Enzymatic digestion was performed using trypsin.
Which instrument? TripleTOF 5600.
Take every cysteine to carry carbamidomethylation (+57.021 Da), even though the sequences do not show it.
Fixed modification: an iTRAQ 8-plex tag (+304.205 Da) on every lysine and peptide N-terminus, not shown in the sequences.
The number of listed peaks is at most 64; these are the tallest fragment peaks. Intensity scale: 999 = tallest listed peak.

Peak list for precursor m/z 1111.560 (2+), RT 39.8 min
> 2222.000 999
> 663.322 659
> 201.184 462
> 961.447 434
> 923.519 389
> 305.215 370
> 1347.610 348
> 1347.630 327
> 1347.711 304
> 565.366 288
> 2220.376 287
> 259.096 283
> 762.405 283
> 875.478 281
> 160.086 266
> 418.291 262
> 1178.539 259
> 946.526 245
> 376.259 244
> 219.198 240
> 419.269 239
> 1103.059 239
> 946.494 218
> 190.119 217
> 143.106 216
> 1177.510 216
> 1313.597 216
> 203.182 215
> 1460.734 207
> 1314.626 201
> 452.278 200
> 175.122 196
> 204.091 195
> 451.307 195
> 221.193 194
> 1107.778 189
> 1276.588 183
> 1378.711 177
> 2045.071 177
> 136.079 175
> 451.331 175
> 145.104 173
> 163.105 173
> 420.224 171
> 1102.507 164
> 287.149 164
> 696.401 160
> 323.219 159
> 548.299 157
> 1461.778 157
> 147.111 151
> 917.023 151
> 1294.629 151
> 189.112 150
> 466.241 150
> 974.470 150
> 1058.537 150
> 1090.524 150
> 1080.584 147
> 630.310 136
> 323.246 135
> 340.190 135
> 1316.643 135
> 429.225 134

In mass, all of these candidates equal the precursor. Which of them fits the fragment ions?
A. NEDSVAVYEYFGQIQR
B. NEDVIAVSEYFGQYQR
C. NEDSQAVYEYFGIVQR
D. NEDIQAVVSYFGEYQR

B fits best. Matched b and y ion counts: 3 for A, 12 for B, 3 for C and 4 for D.

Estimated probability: 99%
Fragment annotation:
663.32 b3
961.45 y7
305.22 tag ion
1347.63 y11
762.41 b4
875.48 b5
946.53 b6
1103.06 precursor-NH3++
1177.51 y9
1460.73 y12
175.12 y1
1276.59 y10
548.30 b2
466.24 y3